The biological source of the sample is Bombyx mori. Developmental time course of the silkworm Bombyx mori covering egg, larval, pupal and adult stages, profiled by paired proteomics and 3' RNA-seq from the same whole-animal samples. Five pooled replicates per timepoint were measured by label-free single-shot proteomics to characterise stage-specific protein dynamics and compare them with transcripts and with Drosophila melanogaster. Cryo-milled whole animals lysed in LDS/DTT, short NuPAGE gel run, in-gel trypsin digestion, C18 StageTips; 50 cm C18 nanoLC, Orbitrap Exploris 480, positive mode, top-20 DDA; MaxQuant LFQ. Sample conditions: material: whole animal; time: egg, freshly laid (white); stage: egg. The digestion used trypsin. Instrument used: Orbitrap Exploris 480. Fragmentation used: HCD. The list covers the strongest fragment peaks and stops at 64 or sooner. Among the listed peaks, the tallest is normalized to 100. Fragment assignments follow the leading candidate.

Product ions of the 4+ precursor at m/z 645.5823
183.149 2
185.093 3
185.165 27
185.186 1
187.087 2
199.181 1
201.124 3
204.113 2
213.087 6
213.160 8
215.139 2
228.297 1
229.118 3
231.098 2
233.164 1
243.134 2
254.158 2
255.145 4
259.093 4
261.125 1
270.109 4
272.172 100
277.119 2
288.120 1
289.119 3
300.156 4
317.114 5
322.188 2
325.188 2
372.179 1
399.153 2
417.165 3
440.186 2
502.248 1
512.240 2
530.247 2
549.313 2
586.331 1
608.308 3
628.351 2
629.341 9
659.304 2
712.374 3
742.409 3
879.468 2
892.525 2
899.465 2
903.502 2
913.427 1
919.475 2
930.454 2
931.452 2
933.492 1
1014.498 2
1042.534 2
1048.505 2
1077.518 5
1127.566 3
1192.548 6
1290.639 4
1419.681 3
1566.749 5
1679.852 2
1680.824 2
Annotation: 185.093 -> int. DP-CO; 185.165 -> a2; 201.124 -> int. LD-CO; 213.087 -> int. DP; 213.160 -> b2; 215.139 -> int. EL-CO; 229.118 -> int. LD; 231.098 -> int. TE; 243.134 -> int. EL; 255.145 -> y2-NH3; 259.093 -> int. EE; 270.109 -> int. GTE-H2O; 272.172 -> y2; 277.119 -> int. FE; 288.120 -> int. GTE; 372.179 -> int. EEL; 417.165 -> int. GTEE; 440.186 -> int. FEY; 879.468 -> y7; 1042.534 -> y8
Potential peptides: {"VLGTEELFEYLDKYHIELDPR": "high, 90%"}
Calculated mass: 2578.2955 Da
Matched intensity: 62%
Bond coverage: 4 of 20
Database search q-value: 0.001
Neutral mass: 2578.300 Da
Order not fixed by the main ion series: V1-L2, G3-K13, H15-D19, P20-R21